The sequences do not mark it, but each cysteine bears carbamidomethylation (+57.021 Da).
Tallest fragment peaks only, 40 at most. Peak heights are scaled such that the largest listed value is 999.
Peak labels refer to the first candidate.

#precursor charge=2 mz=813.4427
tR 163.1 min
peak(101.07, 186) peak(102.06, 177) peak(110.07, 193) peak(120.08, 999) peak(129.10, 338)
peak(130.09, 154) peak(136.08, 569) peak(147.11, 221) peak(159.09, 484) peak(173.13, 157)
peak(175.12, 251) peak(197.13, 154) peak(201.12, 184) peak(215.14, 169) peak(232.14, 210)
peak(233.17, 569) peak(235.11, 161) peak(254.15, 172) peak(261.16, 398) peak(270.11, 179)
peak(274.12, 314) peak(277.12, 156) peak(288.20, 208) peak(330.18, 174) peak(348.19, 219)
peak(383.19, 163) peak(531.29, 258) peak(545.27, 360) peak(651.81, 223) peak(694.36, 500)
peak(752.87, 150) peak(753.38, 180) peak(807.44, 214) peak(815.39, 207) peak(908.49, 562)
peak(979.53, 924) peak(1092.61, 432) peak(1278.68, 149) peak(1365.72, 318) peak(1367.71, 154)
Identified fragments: 175.12 [y1], 288.20 [y2], 531.29 [y5], 694.36 [y6], 807.44 [y7], 908.49 [y8], 979.53 [y9], 1092.61 [y10], 1278.68 [y11], 1365.72 [y12], 261.16 [b2], 348.19 [b3], 330.18 [b3-18], 233.17 [a2], 197.13 [internal-TL-18], 215.14 [internal-TL], 235.11 [internal-FS], 274.12 [internal-SW], 102.06 [imm E], 120.08 [imm F], 136.08 [imm Y], 159.09 [imm W]
Peptide: IFSWLATLYGGELR
Estimated confidence: very strong
Other possibilities: none
Modifications: none
Elemental formula: C78H116N18O20
Precursor error: +5.9 ppm
Intensity explained: 70%
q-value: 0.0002
Neutral mass: 1624.871 Da

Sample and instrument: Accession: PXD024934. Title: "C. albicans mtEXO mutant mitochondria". In terms of species, the sample is from Candida albicans. Conditions of this sample: material: isolated mitochondria; extract: FASP trypsin digest. Digestion enzyme: trypsin. Instrument: LTQ Orbitrap Elite; fragmentation: HCD.